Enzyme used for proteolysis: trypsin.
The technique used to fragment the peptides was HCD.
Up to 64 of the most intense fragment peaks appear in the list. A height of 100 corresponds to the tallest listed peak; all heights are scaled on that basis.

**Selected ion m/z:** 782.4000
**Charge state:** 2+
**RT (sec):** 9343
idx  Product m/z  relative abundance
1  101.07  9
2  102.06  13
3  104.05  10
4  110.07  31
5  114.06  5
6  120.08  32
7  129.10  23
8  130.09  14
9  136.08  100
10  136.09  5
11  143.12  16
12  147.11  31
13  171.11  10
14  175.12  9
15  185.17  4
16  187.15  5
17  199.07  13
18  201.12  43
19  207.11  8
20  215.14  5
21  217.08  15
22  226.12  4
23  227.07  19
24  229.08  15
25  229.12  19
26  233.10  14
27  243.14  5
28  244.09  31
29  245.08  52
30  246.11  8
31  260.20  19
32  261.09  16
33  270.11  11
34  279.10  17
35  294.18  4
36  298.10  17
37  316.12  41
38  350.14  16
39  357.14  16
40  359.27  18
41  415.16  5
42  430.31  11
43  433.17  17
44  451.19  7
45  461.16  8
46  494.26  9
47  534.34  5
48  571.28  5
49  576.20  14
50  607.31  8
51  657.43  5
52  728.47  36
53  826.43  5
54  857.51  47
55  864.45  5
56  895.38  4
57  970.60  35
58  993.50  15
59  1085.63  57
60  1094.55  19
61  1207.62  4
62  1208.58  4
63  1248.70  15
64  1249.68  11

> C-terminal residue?
Lysine, K.

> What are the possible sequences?
EN[+0.9840]AYDLEANLAVLK
How sure: 99%

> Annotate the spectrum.
y1 (147.11) | y2 (260.20) | y3 (359.27) | y4 (430.31) | y6 (657.43) | y7 (728.47) | y8 (857.51) | y9 (970.60) | y10 (1085.63) | y11 (1248.70) | b2 (245.08) | b3 (316.12) | y1-H2O (129.10) | y1-NH3 (130.09) | b2-H2O (227.07) | b3-H2O (298.10) | b4-H2O (461.16) | b5-H2O (576.20) | a1 (102.06) | a2 (217.08) | int. AV-CO (143.12) | int. AV (171.11) | int. DL-CO (201.12) | int. LE-CO (215.14) | int. DL (229.12) | int. LE (243.14) | int. YD (279.10) | int. N[+0.9840]AY (350.14) | imm. Y (136.08)

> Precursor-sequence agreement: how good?
The theoretical m/z is 782.3987, which gives an error of +1.7 ppm.

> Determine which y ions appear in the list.
y1, y2, y3, y4, y6, y7, y8, y9, y10 and y11.